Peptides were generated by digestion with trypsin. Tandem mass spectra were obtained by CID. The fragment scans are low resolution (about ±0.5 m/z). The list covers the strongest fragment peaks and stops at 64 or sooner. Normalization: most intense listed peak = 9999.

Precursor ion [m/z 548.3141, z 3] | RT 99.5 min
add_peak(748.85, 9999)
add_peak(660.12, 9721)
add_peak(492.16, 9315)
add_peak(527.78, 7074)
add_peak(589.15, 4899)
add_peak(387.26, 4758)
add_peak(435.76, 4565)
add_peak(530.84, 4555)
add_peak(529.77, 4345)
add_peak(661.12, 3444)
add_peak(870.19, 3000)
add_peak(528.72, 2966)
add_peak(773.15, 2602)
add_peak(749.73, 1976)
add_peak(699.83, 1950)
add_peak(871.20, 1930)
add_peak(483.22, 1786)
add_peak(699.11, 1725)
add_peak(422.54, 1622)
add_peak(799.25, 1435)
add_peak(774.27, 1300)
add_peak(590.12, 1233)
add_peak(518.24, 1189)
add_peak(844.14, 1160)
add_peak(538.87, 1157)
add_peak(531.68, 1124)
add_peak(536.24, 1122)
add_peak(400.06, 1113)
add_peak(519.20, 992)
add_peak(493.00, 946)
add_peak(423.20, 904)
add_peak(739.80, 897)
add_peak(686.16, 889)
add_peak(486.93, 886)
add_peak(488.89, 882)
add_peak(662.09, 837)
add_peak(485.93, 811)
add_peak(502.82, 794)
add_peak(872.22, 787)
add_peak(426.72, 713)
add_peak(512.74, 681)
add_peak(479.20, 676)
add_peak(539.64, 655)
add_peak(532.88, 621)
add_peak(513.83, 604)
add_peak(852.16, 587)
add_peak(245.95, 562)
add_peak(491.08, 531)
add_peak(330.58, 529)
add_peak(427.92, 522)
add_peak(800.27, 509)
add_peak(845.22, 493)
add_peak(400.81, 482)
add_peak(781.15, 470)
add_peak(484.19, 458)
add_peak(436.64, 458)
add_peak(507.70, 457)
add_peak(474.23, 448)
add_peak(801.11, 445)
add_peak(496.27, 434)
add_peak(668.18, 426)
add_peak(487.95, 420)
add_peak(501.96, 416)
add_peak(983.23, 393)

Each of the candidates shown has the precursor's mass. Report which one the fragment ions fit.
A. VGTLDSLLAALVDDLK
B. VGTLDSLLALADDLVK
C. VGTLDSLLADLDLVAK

It's B: VGTLDSLLALADDLVK.

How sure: firm
Marked peaks:
y2	245.95
y6 2+	330.58
y7 2+	387.26
b8 2+	400.06
y8 2+	422.54
b9 2+	435.76
y4	474.23
y9 2+	479.20
b10-H2O 2+	483.22
b5	485.93
b10 2+	492.16
b11 2+	527.78
y10 2+	536.24
y5	589.15
y5 iso1	590.12
y6	660.12
y6 iso1	661.12
b7-H2O	668.18
b7	686.16
b14 2+	699.11
b15-H2O 2+	739.80
b15 2+	748.85
y7	773.15
y7 iso1	774.27
b8	799.25
b8 iso1	800.27
y8	844.14
y8 iso1	845.22
b9	870.19
b9 iso1	871.20
b10	983.23